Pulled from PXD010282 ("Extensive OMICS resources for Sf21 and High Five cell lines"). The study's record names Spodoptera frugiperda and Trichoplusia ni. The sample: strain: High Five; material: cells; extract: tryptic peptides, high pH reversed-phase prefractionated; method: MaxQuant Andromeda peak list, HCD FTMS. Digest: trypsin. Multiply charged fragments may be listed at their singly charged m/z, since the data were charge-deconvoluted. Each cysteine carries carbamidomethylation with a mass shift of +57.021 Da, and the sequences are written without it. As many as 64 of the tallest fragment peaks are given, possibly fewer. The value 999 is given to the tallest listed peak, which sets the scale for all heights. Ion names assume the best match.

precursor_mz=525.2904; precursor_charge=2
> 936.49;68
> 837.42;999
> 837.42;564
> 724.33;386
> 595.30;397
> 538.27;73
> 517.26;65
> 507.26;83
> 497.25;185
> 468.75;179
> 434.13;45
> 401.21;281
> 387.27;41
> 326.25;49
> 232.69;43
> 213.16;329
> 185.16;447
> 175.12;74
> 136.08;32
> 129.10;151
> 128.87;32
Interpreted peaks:
y1 +R: 175.12
y3 +PE: 401.21
y4 +H: 538.27
y5 +G: 595.30
y6 +E: 724.33
y7 +L: 837.42
y8 +V: 936.49
y8²⁺: 468.75
b2 +LV: 213.16
b3 +L: 326.25
a2: 185.16
Suggested sequence: LVLEGHPER - 99%
Elemental formula: C46H76N14O14
Error: -0.3 ppm
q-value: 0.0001